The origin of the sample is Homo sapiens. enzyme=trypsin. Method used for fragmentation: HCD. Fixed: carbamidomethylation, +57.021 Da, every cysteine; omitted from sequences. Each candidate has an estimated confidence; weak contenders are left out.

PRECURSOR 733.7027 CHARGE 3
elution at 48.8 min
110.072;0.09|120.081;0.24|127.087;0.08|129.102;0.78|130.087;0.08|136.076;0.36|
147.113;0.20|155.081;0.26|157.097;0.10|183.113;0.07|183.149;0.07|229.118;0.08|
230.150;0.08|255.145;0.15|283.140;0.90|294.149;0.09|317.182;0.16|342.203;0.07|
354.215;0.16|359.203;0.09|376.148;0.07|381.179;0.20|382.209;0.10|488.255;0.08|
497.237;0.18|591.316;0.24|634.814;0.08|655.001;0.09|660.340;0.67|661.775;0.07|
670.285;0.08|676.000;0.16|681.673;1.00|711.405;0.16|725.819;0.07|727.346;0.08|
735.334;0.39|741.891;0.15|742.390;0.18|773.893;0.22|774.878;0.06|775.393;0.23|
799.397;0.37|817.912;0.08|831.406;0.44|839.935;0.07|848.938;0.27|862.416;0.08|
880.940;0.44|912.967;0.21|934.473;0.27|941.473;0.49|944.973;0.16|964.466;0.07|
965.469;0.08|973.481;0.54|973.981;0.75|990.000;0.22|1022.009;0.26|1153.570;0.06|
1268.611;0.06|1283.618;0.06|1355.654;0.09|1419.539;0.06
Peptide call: GVPGQVDFYARFSPSPLSM(+15.99)K [very strong]
PTMs: oxidation on M19 | Precursor error: +1.5 ppm | Backbone bonds with an ion: 11 of 19
Marked peaks:
120.081 immonium F
129.102 a2
130.087 y1-NH3
136.076 immonium Y
147.113 y1
157.097 b2
230.150 y2-CH4SO
283.140 internal PGQ
294.149 y2
317.182 y3-CH4SO
381.179 y3
382.209 internal VPGQ
497.237 internal PGQVD
591.316 y5
660.340 y6-H2O
681.673 y18^3+
711.405 y7-CH4SO
741.891 y13-CH4SO^2+
742.390 y13-CH4SO^2+ M+1
773.893 y13^2+
775.393 y7
831.406 y14^2+
848.938 y15-CH4SO^2+
880.940 y15^2+
912.967 y16-CH4SO^2+
944.973 y16^2+
964.466 y17-H2O^2+
973.481 y17^2+
973.981 y17^2+ M+1
1022.009 y18^2+